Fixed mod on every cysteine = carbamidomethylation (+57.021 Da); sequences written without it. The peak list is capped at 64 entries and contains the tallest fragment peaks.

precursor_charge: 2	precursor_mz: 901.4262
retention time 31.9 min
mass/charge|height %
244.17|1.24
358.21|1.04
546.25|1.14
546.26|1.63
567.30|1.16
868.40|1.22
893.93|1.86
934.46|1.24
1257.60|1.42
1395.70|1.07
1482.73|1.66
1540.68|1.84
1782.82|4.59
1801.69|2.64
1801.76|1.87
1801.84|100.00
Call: FGDSFDKAQFEATNPK
Estimated confidence: 0.90
Next best: n/a
Chemical formula: C81H116N20O27; Calculated monoisotopic mass: 1800.8319 Da; Bonds covered: 6 of 15; Measured neutral mass: 1800.838 Da
Annotation: y2 (244.17) | y3 (358.21) | y10²⁺ (567.30) | b8 (868.40) | y8 (934.46) | y12 (1395.70) | y13 (1482.73) | b14-H2O (1540.68) | prec (1801.84)

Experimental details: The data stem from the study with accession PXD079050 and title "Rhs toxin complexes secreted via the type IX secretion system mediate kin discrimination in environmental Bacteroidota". Taxon: Chryseobacterium nematophagum. Cleaved with trypsin. Instrument used: timsTOF HT.